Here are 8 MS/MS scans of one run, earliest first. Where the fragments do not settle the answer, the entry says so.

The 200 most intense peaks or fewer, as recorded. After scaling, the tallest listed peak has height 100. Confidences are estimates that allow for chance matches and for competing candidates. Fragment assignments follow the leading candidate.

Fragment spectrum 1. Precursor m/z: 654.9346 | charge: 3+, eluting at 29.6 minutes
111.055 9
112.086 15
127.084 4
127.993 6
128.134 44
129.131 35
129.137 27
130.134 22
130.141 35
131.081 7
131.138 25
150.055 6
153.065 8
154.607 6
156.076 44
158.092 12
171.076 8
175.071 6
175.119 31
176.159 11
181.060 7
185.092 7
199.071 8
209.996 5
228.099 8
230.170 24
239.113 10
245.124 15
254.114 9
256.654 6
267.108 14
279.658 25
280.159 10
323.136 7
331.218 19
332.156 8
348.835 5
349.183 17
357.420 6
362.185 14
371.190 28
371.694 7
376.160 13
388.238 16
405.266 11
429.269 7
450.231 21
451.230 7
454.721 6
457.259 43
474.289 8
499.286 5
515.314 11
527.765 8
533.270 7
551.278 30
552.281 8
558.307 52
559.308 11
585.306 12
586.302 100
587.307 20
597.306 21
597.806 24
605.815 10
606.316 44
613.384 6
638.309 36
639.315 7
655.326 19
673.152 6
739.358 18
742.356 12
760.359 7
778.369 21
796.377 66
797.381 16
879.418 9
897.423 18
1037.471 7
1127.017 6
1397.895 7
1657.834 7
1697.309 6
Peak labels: 175.119 y1+, 349.183 y3+, 450.231 y4+, 551.278 y5+, 638.309 y6+, 739.358 y7+, 796.377 y8+, 897.423 y9+, 331.218 b1+, 388.238 b2+, 158.092 y1-NH3+, 245.124 y2-NH3+, 332.156 y3-NH3+, 533.270 y5-H2O+, 778.369 y8-H2O+, 879.418 y9-H2O+, 457.259 b3-H3PO4+, 586.302 b4-H3PO4+, 175.071 SS internal, 112.086 immonium R-NH3, 230.170 intact tag, 128.134 reporter, 129.131 reporter, 129.137 reporter, 130.134 reporter, 130.141 reporter, 131.138 reporter, 451.230 y4+ iso1, 552.281 y5+ iso1, 587.307 b4-H3PO4+ iso1, 639.315 y6+ iso1, 797.381 y8+ iso1
Assignment: [+229.1629]-TGS[+79.9663]ESS[+79.9663]QTGTSTTSSR
Estimated confidence: 50%
Could also be: [+229.1629]-TGS[+79.9663]ES[+79.9663]SQTGTSTTSSR, probability 35%; [+229.1629]-TGS[+79.9663]ESSQT[+79.9663]GTSTTSSR, probability 5%; [+229.1629]-TGSES[+79.9663]S[+79.9663]QTGTSTTSSR, probability 5%
Species: Homo sapiens | Neutral mass: 1961.782 Da

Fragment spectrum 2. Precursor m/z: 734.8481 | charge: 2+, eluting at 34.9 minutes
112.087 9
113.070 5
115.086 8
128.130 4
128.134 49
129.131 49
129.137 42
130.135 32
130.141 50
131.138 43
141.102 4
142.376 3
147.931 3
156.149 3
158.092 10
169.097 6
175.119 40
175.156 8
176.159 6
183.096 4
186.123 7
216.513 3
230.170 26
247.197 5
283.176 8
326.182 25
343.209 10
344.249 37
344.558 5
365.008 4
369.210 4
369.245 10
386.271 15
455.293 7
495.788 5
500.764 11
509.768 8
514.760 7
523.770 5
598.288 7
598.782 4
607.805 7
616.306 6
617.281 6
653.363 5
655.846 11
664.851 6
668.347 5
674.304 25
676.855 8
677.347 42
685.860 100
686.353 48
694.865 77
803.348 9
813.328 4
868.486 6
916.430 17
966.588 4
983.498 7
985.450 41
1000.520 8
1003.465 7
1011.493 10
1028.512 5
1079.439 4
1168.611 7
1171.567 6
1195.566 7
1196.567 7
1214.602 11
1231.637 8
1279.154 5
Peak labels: 175.119 y1+, 343.209 y3+, 617.281 y6+, 674.304 y7+, 803.348 y8+, 916.430 y9+, 386.271 b1+, 158.092 y1-NH3+, 326.182 y3-NH3+, 985.450 y10-H3PO4+, 455.293 b2-H3PO4+, 868.486 b7-H3PO4+, 1028.512 b8-H3PO4+, 514.760 b8-H3PO4++, 685.860 prec-H3PO4++, 112.087 immonium R-NH3, 230.170 intact tag, 128.130 reporter, 128.134 reporter, 129.131 reporter, 129.137 reporter, 130.135 reporter, 130.141 reporter, 131.138 reporter
Assignment: [+229.1629]-RS[+79.9663]LEGGGC[+57.0215]PAR
Estimated confidence: 99%
Could also be: -
Monoisotopic mass: 1467.6857 Da | Bond coverage: 7 of 10 | Species: Homo sapiens | Neutral mass: 1467.682 Da

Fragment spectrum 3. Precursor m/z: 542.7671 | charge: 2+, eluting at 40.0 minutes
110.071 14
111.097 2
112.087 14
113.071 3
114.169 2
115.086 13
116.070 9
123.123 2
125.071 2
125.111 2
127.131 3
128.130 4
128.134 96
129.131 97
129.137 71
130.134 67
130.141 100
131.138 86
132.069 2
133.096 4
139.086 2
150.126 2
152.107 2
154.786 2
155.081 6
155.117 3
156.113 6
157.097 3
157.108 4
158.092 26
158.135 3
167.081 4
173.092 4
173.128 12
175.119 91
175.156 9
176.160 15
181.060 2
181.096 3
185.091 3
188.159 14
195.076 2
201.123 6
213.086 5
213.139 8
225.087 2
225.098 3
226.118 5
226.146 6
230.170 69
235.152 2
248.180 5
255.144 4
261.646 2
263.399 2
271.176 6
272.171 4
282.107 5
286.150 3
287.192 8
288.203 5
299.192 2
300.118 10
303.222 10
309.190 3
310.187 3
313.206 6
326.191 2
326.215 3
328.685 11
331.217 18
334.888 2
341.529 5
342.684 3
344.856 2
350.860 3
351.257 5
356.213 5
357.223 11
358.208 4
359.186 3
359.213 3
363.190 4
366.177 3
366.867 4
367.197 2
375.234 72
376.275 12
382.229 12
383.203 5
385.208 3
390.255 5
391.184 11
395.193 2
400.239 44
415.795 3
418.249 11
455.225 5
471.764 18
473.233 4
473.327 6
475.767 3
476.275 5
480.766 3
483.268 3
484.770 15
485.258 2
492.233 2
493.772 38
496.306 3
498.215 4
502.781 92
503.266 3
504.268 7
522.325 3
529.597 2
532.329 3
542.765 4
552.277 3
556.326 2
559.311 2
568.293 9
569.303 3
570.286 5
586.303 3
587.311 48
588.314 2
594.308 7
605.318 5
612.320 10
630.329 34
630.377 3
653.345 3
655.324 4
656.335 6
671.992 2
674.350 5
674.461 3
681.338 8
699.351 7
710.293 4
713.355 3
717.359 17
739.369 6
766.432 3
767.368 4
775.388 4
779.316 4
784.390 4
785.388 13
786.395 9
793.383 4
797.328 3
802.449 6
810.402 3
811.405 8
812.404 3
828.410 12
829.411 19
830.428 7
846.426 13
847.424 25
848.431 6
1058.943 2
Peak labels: 175.119 y1+, 288.203 y2+, 375.234 y3+, 587.311 y5+, 331.217 b1+, 498.215 b2+, 710.293 b4+, 797.328 b5+, 157.108 y1-H2O+, 158.092 y1-NH3+, 271.176 y2-NH3+, 357.223 y3-H2O+, 358.208 y3-NH3+, 473.233 y4-NH3+, 570.286 y5-NH3+, 656.335 y6-H3PO4+, 400.239 b2-H3PO4+, 612.320 b4-H3PO4+, 699.351 b5-H3PO4+, 779.316 b5-H2O+, 303.222 a1+, 493.772 prec-H3PO4++, 542.765 prec++, 282.107 PDS-H2O internal, 300.118 PDS internal, 112.087 immonium R-NH3, 230.170 intact tag, 127.131 reporter, 128.130 reporter, 128.134 reporter, 129.131 reporter, 129.137 reporter, 130.134 reporter, 130.141 reporter, 131.138 reporter, 588.314 y5+ iso1
Assignment: [+229.1629]-TS[+79.9663]PDSLR
Estimated confidence: 99%
Could also be: -
Monoisotopic mass: 1083.5164 Da | Bond coverage: 5 of 6 | Neutral mass: 1083.520 Da

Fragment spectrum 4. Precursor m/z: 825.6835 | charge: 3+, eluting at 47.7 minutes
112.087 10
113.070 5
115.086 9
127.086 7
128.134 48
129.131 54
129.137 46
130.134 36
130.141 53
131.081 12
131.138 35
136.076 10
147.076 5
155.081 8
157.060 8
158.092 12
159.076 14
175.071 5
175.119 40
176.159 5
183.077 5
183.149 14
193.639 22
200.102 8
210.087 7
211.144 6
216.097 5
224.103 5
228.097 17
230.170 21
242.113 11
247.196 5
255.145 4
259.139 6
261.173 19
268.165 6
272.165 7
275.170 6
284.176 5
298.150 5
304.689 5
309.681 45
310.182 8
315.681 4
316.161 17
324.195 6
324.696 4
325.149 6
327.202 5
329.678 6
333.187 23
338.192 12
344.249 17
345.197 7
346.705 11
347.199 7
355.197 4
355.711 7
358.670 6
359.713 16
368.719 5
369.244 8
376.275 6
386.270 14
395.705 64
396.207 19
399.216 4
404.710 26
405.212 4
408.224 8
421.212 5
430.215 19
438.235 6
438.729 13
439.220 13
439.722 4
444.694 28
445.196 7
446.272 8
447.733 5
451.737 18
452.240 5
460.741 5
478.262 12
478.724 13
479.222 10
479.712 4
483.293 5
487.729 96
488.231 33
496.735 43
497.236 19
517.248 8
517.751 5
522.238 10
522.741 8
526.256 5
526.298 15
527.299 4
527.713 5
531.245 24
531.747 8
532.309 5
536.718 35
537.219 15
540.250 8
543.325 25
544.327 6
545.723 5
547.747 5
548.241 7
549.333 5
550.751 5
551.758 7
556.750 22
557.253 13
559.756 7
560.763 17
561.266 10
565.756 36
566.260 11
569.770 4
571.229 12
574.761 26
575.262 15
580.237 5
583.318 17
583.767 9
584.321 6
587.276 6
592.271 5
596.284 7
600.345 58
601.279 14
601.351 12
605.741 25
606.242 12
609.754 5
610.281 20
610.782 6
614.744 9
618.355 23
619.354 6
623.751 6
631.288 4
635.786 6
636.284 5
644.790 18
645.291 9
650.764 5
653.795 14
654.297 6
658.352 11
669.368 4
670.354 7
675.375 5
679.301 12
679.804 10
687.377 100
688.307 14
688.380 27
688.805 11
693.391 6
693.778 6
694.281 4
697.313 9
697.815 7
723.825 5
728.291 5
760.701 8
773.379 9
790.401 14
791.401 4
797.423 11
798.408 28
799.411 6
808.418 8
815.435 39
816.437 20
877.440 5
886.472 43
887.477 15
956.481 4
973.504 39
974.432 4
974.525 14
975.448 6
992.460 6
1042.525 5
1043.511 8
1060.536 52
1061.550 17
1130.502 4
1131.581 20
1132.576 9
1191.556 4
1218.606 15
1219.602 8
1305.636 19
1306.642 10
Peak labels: 175.119 y1+, 333.187 y3+, 446.272 y4+, 543.325 y5+, 272.165 y5++, 600.345 y6+, 687.377 y7+, 815.435 y8+, 408.224 y8++, 886.472 y9+, 973.504 y10+, 1060.536 y11+, 1131.581 y12+, 1218.606 y13+, 386.270 b1+, 193.639 b1++, 549.333 b2+, 275.170 b2++, 358.670 b3++, 444.694 b5++, 545.723 b7++, 158.092 y1-NH3+, 259.139 y2-NH3+, 316.161 y3-NH3+, 526.298 y5-NH3+, 583.318 y6-NH3+, 669.368 y7-H2O+, 670.354 y7-NH3+, 797.423 y8-H2O+, 798.408 y8-NH3+, 399.216 y8-H2O++, 956.481 y10-NH3+, 1042.525 y11-H2O+, 1043.511 y11-NH3+, 532.309 b2-NH3+, 618.355 b3-H3PO4+, 309.681 b3-H3PO4++, 675.375 b4-H3PO4+, 338.192 b4-H3PO4++, 790.401 b5-H3PO4+, 395.705 b5-H3PO4++, 877.440 b6-H3PO4+, 439.220 b6-H3PO4++, 992.460 b7-H3PO4+, 496.735 b7-H3PO4++, 536.718 b7-H2O++, 580.237 b8-H3PO4++, 623.751 b9-H3PO4++, 127.086 GP-CO internal, 131.081 SA-CO internal, 147.076 SS-CO internal, 155.081 GP internal, 157.060 SS-H2O internal, 159.076 SA internal, 175.071 SS internal, 183.149 PL-CO internal, 200.102 AQ internal, 211.144 PL internal, 216.097 QS internal, 224.103 SGP-H2O internal, 242.113 SGP internal, 268.165 GPL internal, 355.197 SGPL internal, 112.087 immonium R-NH3, 136.076 immonium Y, 230.170 intact tag, 128.134 reporter, 129.131 reporter, 129.137 reporter, 130.134 reporter, 130.141 reporter, 131.138 reporter, 310.182 b3-H3PO4++ iso1, 396.207 b5-H3PO4++ iso1, 439.722 b6-H3PO4++ iso1, 445.196 b5++ iso1, 497.236 b7-H3PO4++ iso1, 527.299 y5-NH3+ iso1, 537.219 b7-H2O++ iso1, 544.327 y5+ iso1, 584.321 y6-NH3+ iso1, 601.351 y6+ iso1, 619.354 b3-H3PO4+ iso1, 688.380 y7+ iso1, 791.401 b5-H3PO4+ iso1, 799.411 y8-NH3+ iso1, 816.437 y8+ iso1, 887.477 y9+ iso1, 1132.576 y12+ iso1, 1219.602 y13+ iso1
Assignment: [+229.1629]-RYS[+79.9663]GDSDS[+79.9663]SASSAQSGPLGTR
Estimated confidence: 55%
Could also be: [+229.1629]-RYS[+79.9663]GDSDSS[+79.9663]ASSAQSGPLGTR, probability 30%; [+229.1629]-RYS[+79.9663]GDS[+79.9663]DSSASSAQSGPLGTR, probability 10%
Species: Homo sapiens | Neutral mass: 2474.029 Da

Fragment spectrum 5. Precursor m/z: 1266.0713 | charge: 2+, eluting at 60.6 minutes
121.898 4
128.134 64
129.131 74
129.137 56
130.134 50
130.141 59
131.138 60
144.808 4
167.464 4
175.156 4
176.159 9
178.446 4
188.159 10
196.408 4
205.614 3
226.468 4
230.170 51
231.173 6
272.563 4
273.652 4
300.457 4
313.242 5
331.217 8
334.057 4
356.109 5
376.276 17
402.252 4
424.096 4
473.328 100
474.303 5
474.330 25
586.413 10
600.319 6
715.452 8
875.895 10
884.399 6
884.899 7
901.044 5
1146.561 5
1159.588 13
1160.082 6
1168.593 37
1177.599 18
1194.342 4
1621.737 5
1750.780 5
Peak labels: 376.276 y1+, 473.328 y2+, 586.413 y3+, 715.452 y4+, 331.217 b1+, 402.252 b2+, 600.319 b4-H3PO4+, 230.170 intact tag, 128.134 reporter, 129.131 reporter, 129.137 reporter, 130.134 reporter, 130.141 reporter, 131.138 reporter, 231.173 intact tag iso1, 474.330 y2+ iso1
Assignment: [+229.1629]-TAS[+79.9663]ETRSEGS[+79.9663]EYEEIPK[+229.1629]
Estimated confidence: 20%
Could also be: [+229.1629]-TAS[+79.9663]ETRS[+79.9663]EGSEYEEIPK[+229.1629], probability 15%; [+229.1629]-TAS[+79.9663]ETRSEGSEY[+79.9663]EEIPK[+229.1629], probability 10%; [+229.1629]-TAS[+79.9663]ET[+79.9663]RSEGSEYEEIPK[+229.1629], probability 10%
Neutral mass: 2530.128 Da

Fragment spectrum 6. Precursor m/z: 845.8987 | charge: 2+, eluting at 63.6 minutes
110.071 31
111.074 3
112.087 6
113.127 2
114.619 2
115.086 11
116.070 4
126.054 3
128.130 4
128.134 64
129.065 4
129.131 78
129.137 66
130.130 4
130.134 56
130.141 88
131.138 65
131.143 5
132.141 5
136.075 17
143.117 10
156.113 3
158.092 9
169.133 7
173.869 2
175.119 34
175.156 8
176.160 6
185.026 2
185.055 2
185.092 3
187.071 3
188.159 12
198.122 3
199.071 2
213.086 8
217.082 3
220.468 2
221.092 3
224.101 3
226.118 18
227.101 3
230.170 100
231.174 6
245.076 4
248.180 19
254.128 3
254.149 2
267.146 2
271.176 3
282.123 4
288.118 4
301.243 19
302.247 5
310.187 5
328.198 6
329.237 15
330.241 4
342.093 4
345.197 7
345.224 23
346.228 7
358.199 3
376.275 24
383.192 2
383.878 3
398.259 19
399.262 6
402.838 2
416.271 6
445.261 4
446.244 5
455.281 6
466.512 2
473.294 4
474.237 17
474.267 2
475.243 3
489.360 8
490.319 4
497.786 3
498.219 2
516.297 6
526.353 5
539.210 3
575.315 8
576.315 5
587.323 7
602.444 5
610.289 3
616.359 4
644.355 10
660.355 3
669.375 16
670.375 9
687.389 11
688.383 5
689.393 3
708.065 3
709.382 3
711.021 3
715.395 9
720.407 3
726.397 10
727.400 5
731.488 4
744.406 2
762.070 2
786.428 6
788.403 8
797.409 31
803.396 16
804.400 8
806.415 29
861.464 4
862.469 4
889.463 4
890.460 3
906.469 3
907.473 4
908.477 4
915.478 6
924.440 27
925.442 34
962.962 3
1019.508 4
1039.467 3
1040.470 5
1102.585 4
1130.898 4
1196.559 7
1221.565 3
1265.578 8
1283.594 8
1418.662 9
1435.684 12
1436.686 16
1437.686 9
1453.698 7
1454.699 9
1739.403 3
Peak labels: 175.119 y1+, 345.224 y3+, 474.267 y4+, 575.315 y5+, 924.440 y8+, 1039.467 y9+, 329.237 b1+, 158.092 y1-NH3+, 271.176 y2-NH3+, 328.198 y3-NH3+, 398.259 b2-H3PO4+, 455.281 b3-H3PO4+, 669.375 b5-H3PO4+, 726.397 b6-H3PO4+, 889.463 b7-H3PO4+, 301.243 a1+, 288.118 TEG internal, 112.087 immonium R-NH3, 136.075 immonium Y, 230.170 intact tag, 128.130 reporter, 128.134 reporter, 129.131 reporter, 129.137 reporter, 130.130 reporter, 130.134 reporter, 130.141 reporter, 131.138 reporter, 131.143 reporter, 132.141 reporter iso1, 231.174 intact tag iso1, 302.247 a1+ iso1, 330.241 b1+ iso1, 346.228 y3+ iso1, 399.262 b2-H3PO4+ iso1, 576.315 y5+ iso1, 670.375 b5-H3PO4+ iso1, 727.400 b6-H3PO4+ iso1, 890.460 b7-H3PO4+ iso1
Assignment: [+229.1629]-VS[+79.9663]GVDGYETEGIR
Estimated confidence: 99%
Could also be: -
Monoisotopic mass: 1689.7814 Da | Bond coverage: 7 of 12 | Species: Homo sapiens | Neutral mass: 1689.783 Da

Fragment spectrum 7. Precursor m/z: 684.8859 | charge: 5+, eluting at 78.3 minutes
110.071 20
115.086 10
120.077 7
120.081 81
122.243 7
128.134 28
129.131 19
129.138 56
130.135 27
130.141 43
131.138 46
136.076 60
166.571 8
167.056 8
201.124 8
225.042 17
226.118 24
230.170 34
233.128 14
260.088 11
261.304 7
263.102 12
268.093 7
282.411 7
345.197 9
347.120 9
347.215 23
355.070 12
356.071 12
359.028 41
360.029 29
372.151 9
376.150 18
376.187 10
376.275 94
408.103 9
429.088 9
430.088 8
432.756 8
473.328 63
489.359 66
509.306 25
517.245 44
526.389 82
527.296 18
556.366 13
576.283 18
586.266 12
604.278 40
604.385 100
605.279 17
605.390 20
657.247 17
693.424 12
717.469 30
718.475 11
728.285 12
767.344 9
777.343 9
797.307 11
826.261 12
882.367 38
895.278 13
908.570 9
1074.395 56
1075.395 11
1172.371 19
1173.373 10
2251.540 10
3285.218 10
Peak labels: 376.275 y1+, 473.328 y2+, 345.197 b1+, 517.245 b3+, 604.278 b4+, 767.344 b5+, 882.367 b6+, 556.366 y3-H3PO4+, 693.424 y4-H3PO4+, 347.215 y4-H3PO4++, 509.306 y7-H3PO4++, 586.266 b4-H2O+, 576.283 a4+, 226.118 PQ internal, 260.088 GDS internal, 263.102 DF internal, 376.150 YDP internal, 110.071 immonium H, 120.081 immonium F, 136.076 immonium Y, 230.170 intact tag, 128.134 reporter, 129.131 reporter, 129.138 reporter, 130.135 reporter, 130.141 reporter, 131.138 reporter, 605.279 b4+ iso1
Assignment: [+229.1629]-DGDSYDPY[+79.9663]DFSDTEEEMPQVHT[+79.9663]PK[+229.1629]
Estimated confidence: 45%
Could also be: [+229.1629]-DGDSYDPYDFS[+79.9663]DTEEEMPQVHT[+79.9663]PK[+229.1629], probability 25%; [+229.1629]-DGDSYDPYDFSDT[+79.9663]EEEMPQVHT[+79.9663]PK[+229.1629], probability 20%
Species: Homo sapiens | Neutral mass: 3419.393 Da

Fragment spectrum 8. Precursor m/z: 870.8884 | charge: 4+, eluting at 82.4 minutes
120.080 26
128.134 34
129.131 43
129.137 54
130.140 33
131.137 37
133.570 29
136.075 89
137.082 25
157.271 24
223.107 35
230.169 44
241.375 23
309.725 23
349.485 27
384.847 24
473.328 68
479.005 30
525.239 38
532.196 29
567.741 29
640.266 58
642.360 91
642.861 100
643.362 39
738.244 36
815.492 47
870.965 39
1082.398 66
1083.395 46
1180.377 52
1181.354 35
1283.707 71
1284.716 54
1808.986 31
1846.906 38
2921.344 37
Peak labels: 473.328 y2+, 815.492 y5+, 1283.707 y9+, 642.360 y9++, 738.244 b6+, 525.239 b5-H3PO4+, 640.266 b6-H3PO4+, 1180.377 b10-H3PO4+, 136.075 immonium Y, 230.169 intact tag, 128.134 reporter, 129.131 reporter, 129.137 reporter, 130.140 reporter, 131.137 reporter, 642.861 y9++ iso1, 643.362 y9++ iso2, 1284.716 y9+ iso1
Assignment: [+42.0106]-AARDS[+79.9663]DS[+79.9663]EEDLVSYGTGLEPLEEGERPK[+229.1629]
Estimated confidence: 50%
Could also be: [+42.0106]-AARDS[+79.9663]DSEEDLVS[+79.9663]YGTGLEPLEEGERPK[+229.1629], probability 5%
Neutral mass: 3479.524 Da

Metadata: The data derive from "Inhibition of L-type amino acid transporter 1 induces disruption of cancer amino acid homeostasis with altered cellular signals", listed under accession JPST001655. Material from Homo sapiens was analysed. Tryptic phosphopeptides enriched by Fe(III)-IMAC, TMT 10-plex labeled, mixed, high pH C18 fractionated; nano LC-MS/MS on Q Exactive, MS2-based TMT quantitation. Experimental condition: material: biliary tract cancer cells; strain: KKU-100; time: 30 min; extract: Fe(III)-IMAC phosphopeptide enrichment. Digestion of the proteins employed trypsin. Data were collected on Q Exactive.